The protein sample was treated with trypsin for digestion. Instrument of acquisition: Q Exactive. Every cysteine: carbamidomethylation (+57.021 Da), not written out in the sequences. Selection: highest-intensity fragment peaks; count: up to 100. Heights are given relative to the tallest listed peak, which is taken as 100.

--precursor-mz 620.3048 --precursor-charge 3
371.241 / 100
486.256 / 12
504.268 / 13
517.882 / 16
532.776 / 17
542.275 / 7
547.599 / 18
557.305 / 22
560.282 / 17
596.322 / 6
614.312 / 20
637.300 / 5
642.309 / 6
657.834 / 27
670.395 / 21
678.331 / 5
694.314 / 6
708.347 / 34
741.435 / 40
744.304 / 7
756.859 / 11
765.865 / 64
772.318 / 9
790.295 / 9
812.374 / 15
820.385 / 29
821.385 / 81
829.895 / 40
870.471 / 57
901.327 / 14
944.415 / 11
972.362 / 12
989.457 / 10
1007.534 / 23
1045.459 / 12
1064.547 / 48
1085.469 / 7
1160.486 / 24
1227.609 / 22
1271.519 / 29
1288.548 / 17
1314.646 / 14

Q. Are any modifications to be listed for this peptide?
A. None to report.

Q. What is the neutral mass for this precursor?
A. That works out to 1857.893 Da: (m/z − 1.00728) × 3.

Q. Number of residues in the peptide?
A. Residues: 17.

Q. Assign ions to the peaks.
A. 371.241 [y3], 821.385 [y15-17(2+)], 765.865 [y14(2+)], 870.471 [y8], 1064.547 [y10], 829.895 [y15(2+)], 741.435 [y7], 708.347 [y13(2+)], 657.834 [y12(2+)], 1007.534 [y9], 557.305 [y5], 1227.609 [y11], 670.395 [y6], 614.312 [y11(2+)], 532.776 [y10(2+)], 1314.646 [y12], 504.268 [y9(2+)], 756.859 [y14-18(2+)]

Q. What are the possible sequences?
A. SLQDTSYGHEALADPVR
Est. probability: 99%

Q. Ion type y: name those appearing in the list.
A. y3, y5, y6, y7, y8, y9, y10, y11, y12, y13, y14 and y15.